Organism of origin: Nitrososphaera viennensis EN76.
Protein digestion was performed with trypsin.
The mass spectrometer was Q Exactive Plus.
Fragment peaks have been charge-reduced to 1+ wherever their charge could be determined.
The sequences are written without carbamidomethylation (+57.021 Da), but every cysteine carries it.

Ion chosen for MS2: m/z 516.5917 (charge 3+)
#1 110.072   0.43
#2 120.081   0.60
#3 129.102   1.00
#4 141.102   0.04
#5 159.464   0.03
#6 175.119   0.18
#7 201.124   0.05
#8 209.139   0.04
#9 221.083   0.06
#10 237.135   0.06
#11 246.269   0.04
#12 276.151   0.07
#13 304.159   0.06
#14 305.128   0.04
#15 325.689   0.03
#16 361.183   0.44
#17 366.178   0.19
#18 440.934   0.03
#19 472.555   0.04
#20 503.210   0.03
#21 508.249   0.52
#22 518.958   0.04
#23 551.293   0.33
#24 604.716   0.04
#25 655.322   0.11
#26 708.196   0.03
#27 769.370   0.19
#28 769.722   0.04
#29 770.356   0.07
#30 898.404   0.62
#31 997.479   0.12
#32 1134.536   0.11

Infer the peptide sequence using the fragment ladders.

Precursor (3+) at m/z 516.5917: neutral mass 1546.753 Da.

y-ion ladder, read starting at the C-terminus, from H2O plus a proton (19.018):
y1 175.119: +156.101 = R
y2 304.159: +129.040 = E
y3 361.183: +57.024 = G
y4 508.249: +147.066 = F
y5 655.322: +147.073 = F
y6 769.370: +114.048 = N
y7 898.404: +129.034 = E
y8 997.479: +99.075 = V
y9 1134.536: +137.057 = H
From the last y ion up to MH+: 413.22 = an unresolved gap

Combined: {413.22}HVENFFGER. These steps give only the mass of each gap.

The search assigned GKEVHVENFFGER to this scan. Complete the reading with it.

GKEV weighs 413.227, for the gap of 413.22.
The peptide's calculated mass is 1546.753 Da.

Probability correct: 98%
Ions assigned: 110.072 -> imm. H, 120.081 -> imm. F, 175.119 -> y1, 209.139 -> int(VH-CO), 237.135 -> int(VH), 276.151 -> b5(2+), 304.159 -> y2, 325.689 -> b6(2+), 361.183 -> y3, 366.178 -> int(EVH), 508.249 -> y4, 551.293 -> b5, 655.322 -> y5, 769.370 -> y6, 898.404 -> y7, 997.479 -> y8, 1134.536 -> y9